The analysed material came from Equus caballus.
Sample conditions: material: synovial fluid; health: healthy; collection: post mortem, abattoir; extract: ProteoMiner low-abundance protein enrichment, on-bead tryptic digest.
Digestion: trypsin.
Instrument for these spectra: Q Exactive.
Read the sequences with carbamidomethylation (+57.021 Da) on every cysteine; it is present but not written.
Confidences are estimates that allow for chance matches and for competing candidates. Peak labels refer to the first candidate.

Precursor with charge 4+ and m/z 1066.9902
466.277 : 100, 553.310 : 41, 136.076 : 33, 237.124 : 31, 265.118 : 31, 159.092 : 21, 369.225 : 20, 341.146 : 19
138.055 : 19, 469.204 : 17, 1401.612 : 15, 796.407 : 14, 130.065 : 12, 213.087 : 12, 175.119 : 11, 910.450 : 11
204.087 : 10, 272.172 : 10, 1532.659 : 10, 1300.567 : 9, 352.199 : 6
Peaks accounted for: 466.277 = y4; 553.310 = y5; 136.076 = Imm-Y; 237.124 = a2; 265.118 = b2; 159.092 = Imm-W; 369.225 = y3; 341.146 = int(PDQ); 469.204 = int(PDQQ); 1401.612 = y12; 796.407 = y7; 213.087 = int(PD); 175.119 = y1; 910.450 = y8; 272.172 = y2; 1532.659 = y13; 1300.567 = y11; 352.199 = y3-NH3
Match: TYLQGESVKVECYSGYSLPDQQSLMTCTENGWSPPPR
Chance of being right: 90%
PTMs: only the fixed ones | Share of listed intensity explained: 91% | Source protein: Complement factor H (CFH, F7E3H8) | Residues: 413-449 | Precursor neutral mass: 4263.932 Da | Order not shown by the fragments: T1-Y2, L3-L24, C27-E29, G31-W32